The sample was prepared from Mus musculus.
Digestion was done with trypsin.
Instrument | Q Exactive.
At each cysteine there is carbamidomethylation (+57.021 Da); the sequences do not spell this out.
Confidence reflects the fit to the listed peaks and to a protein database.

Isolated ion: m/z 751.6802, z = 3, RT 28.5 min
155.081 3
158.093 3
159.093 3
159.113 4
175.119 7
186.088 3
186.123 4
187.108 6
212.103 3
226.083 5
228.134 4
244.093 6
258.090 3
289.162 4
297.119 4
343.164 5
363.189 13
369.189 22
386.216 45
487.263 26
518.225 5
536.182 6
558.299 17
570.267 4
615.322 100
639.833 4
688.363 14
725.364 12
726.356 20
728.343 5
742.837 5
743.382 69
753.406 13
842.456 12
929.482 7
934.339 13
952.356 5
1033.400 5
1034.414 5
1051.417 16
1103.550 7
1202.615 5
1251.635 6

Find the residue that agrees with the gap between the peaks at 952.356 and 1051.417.
Subtraction gives 99.061, which matches the residue mass of valine (V) (99.068).

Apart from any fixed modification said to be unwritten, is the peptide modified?
The answer is no.

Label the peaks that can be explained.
[(175.119, "y1 +R"), (289.162, "y3 +GG"), (386.216, "y4 +P"), (487.263, "y5 +T"), (558.299, "y6 +A"), (615.322, "y7 +G"), (743.382, "y8 +Q"), (842.456, "y9 +V"), (929.482, "y10 +S"), (1103.550, "y12 +SS"), (1202.615, "y13 +V"), (186.088, "b2 +GQ"), (952.356, "b9"), (1051.417, "b10 +V"), (369.189, "y4-NH3"), (725.364, "y8-H2O"), (726.356, "y8-NH3"), (363.189, "y8-H2O++"), (226.083, "b3-NH3"), (934.339, "b9-H2O"), (1033.400, "b10-H2O"), (158.093, "a2"), (155.081, "internal GP"), (159.113, "internal SV-CO"), (187.108, "internal SV"), (212.103, "internal PGG"), (228.134, "internal VQ"), (258.090, "internal PC"), (536.182, "internal PCYD")]

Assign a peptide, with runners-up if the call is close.
GQGPCYDSSVVSSSVQGATPGGR
P(correct): 0.99
Other contenders: none found

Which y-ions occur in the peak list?
y1, y3, y4, y5, y6, y7, y8, y9, y10, y12 and y13.

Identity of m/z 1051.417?
Ion: b10. m/z: 1051.417. Corresponds to the first 10 residues (GQGPCYDSSV), charge 1+.

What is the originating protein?
Envelope polyprotein (env, A0A345IT93), residues 68 to 90.

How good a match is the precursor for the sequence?
Calculation gives m/z 751.6782, hence an error of +2.7 ppm.